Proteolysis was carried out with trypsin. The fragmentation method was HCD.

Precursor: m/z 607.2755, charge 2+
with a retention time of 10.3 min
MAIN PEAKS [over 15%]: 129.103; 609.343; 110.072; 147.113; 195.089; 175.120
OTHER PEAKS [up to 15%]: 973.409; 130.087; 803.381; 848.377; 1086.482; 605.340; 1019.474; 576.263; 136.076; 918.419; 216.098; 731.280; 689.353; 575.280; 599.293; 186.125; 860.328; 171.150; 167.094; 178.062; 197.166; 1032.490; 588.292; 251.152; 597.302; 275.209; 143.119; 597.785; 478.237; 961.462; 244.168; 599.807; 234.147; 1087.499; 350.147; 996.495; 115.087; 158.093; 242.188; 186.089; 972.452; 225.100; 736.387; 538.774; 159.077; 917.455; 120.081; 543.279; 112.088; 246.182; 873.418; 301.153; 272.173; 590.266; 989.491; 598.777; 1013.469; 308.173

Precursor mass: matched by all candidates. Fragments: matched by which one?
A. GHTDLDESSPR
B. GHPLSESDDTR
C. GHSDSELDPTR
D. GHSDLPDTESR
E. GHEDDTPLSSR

Answer: A
Matches (b and y ions) = 7 for A, 3 for B, 3 for C, 3 for D and 3 for E.

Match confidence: almost certain
Peak identities: imm. H = 110.072, imm. R-NH3 = 112.088, y1-NH3 = 158.093, a2 = 167.094, y1 = 175.120, b2 = 195.089, y2 = 272.173, y5 = 575.280, y7 = 803.381, y8 = 918.419, y9 = 1019.474